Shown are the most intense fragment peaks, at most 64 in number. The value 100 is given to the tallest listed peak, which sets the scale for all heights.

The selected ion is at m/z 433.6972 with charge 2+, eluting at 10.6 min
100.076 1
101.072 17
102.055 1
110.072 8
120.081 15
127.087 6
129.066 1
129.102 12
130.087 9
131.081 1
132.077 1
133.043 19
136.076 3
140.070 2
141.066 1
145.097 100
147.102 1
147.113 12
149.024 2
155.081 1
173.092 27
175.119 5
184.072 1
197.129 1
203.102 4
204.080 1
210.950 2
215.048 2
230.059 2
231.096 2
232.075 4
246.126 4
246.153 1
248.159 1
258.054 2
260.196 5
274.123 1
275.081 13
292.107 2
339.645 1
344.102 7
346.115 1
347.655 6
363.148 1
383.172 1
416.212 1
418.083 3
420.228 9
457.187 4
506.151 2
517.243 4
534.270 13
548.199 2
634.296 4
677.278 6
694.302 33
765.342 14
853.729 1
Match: TAC(+57.02)NC(+57.02)LK (prob. 99%)
Modified residues: carbamidomethylation on C3 and carbamidomethylation on C5
Monoisotopic mass: 865.3786 Da
Precursor error: +1.4 ppm
Matched intensity: 73%
Bond coverage: 6 of 6
Fragment assignments: 147.113 y1+, 260.196 y2+, 420.228 y3+, 534.270 y4+, 694.302 y5+, 347.655 y5++, 765.342 y6+, 383.172 y6++, 173.092 b2+, 129.102 y1-H2O+, 130.087 y1-NH3+, 517.243 y4-NH3+, 677.278 y5-NH3+, 155.081 b2-H2O+, 145.097 a2+, 204.080 int. AC(+57.02)-CO, 232.075 int. AC(+57.02), 246.126 int. C(+57.02)L-CO, 274.123 int. C(+57.02)L, 275.081 int. C(+57.02)N, 506.151 int. AC(+57.02)NC(+57.02), 548.199 int. C(+57.02)NC(+57.02)L, 133.043 imm(C(cam))

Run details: Derived from Oryza sativa. Sample conditions: material: etiolated seedlings; treatment: ethylene; dose: 10 μL/L; time: 8 h ethylene, 2-day-old seedlings; extract: GFP-Trap immunoprecipitation. The proteins were cleaved with trypsin. What were the spectra measured on? Q Exactive.